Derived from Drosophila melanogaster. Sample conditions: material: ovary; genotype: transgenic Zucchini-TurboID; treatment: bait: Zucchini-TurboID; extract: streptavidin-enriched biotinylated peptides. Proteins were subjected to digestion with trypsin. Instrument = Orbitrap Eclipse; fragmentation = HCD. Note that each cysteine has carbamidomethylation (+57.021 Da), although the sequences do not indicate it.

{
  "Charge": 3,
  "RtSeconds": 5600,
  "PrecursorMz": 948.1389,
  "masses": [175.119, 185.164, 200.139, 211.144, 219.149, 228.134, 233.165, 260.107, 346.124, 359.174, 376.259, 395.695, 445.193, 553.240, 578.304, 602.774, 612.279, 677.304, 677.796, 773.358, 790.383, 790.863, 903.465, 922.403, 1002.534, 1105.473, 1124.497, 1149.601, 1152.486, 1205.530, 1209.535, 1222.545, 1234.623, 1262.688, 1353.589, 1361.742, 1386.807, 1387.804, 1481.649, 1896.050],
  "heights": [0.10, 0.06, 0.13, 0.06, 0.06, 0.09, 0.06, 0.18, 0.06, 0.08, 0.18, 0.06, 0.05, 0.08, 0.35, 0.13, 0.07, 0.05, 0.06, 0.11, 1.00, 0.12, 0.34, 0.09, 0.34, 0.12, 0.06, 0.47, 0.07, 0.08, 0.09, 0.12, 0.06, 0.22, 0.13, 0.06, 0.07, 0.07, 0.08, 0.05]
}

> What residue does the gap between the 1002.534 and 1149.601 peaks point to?
Taking the difference yields 147.067, in agreement with phenylalanine (F), residue mass 147.068.

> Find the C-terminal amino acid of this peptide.
Arginine, symbol R.

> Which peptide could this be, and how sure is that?
NLGNSCYINSVMQVLFVIPDFQQR
Assignment confidence: 0.99

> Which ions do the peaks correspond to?
| m/z | ion |
|---|---|
| 175.12 | y1 |
| 200.14 | a2 |
| 211.14 | int(IP) |
| 228.13 | b2 |
| 260.11 | int(MQ) |
| 359.17 | int(VMQ) |
| 395.70 | y6^2+ |
| 578.30 | y4 |
| 773.36 | y6-NH3 |
| 790.38 | y6 |
| 903.47 | y7 |
| 922.40 | b8 |
| 1002.53 | y8 |
| 1105.47 | b10-H2O |
| 1149.60 | y9 |
| 1205.53 | b11-NH3 |
| 1222.55 | b11 |
| 1262.69 | y10 |
| 1353.59 | b12 |
| 1481.65 | b13 |

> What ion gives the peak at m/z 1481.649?
The ion observed at m/z 1481.649 is b13. It represents the first 13 residues (NLGNSCYINSVMQ), charge 1+.

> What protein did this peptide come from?
Ubiquitin carboxyl-terminal hydrolase (Usp5, Q9VZU7), residues 336 to 359.